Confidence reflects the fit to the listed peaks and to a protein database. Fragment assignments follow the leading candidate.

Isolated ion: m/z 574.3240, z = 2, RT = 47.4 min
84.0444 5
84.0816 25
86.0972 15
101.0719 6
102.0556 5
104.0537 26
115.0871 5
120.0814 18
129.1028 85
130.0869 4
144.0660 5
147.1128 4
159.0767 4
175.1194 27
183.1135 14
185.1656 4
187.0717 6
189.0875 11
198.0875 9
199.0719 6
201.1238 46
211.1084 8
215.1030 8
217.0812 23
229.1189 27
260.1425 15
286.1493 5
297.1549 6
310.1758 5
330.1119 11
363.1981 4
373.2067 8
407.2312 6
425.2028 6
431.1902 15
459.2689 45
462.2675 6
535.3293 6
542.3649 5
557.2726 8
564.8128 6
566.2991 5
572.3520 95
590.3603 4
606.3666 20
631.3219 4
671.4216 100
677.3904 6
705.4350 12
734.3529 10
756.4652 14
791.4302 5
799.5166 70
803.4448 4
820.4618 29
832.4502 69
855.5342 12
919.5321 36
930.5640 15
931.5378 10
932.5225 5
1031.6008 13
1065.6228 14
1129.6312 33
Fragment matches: 147.1128 -> y1; 407.2312 -> y3; 535.3293 -> y4; 606.3666 -> y5; 705.4350 -> y6; 820.4618 -> y7; 919.5321 -> y8; 229.1189 -> b2; 129.1028 -> y1-18; 130.0869 -> y1-17; 542.3649 -> y5-64; 756.4652 -> y7-64; 855.5342 -> y8-64; 211.1084 -> b2-18; 310.1758 -> b3-18; 425.2028 -> b4-18; 102.0556 -> a1; 201.1238 -> a2; 84.0444 -> imm E-18; 84.0816 -> imm K-17; 86.0972 -> imm L/I; 104.0537 -> imm M
Peptide call: EVVDVAKLM(+15.99)K (prob. 0.99)
Intensity explained: 35% | Bond coverage: 7 of 9 | Protein's organism: Homo sapiens | Observed mass: 1146.633 Da | Residues whose order the peaks leave open: E1-V2, L8-M9
Probably co-isolated: DTMKVLGVQR, 2+, precursor 573.82. Ions: 175.1194 -> y1; 217.0812 -> b2; 459.2689 -> y4; 572.3520 -> y5; 671.4216 -> y6; 799.5166 -> y7; 930.5640 -> y8; 1031.6008 -> y9

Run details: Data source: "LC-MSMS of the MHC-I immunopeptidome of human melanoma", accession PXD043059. Sample from Homo sapiens. Experimental condition: extract: MHC class I immunoprecipitated peptides. Enzyme: none (no digestion step). Run on orbitrap.